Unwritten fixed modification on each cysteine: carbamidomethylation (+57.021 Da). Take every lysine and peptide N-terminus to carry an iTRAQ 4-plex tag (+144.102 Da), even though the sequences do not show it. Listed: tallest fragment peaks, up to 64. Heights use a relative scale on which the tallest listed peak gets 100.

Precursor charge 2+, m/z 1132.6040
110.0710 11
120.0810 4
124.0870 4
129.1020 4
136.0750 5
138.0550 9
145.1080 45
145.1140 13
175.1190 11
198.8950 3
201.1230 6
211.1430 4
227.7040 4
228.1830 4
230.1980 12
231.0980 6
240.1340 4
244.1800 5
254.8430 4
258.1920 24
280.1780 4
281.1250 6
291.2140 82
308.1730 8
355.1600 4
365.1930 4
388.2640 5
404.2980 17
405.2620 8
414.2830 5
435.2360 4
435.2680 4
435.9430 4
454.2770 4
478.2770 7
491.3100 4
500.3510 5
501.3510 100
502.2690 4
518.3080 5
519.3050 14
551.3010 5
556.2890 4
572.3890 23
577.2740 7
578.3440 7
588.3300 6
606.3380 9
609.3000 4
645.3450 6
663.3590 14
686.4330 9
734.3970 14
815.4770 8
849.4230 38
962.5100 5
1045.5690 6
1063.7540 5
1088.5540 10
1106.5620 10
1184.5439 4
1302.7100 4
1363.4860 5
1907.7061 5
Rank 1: IFNSGADLSGITEENAPLK
Match confidence: 0.99
Calculated mass: 2263.1940 Da; Cleavages seen: 16 of 18; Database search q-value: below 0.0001; Species: Mus musculus; Order taken from the database: S9-G10, T12-E13
Matched peaks: 501.35: y3; 291.21: y1; 145.11: whole tag; 849.42: b7; 258.19: b1; 572.39: y4; 404.30: y2; 519.31: b3; 734.40: b6; 663.36: b5; 230.20: a1; 1088.55: b10-H2O; 1106.56: b10; 606.34: b4; 686.43: y5; 815.48: y6; 405.26: b2; 578.34: a4; 201.12: LS internal; 588.33: b4-H2O; 645.35: b5-H2O; 231.10: TE internal; 1045.57: y8; 962.51: b8; 211.14: PL internal; 491.31: a3; 1302.71: y11; 120.08: F immonium

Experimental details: The sample was taken from Mus musculus. Experimental condition: material: sperm; itraq mix: Cmtm4 knockout and wild type. Proteins were proteolysed with trypsin. Run on Q Exactive.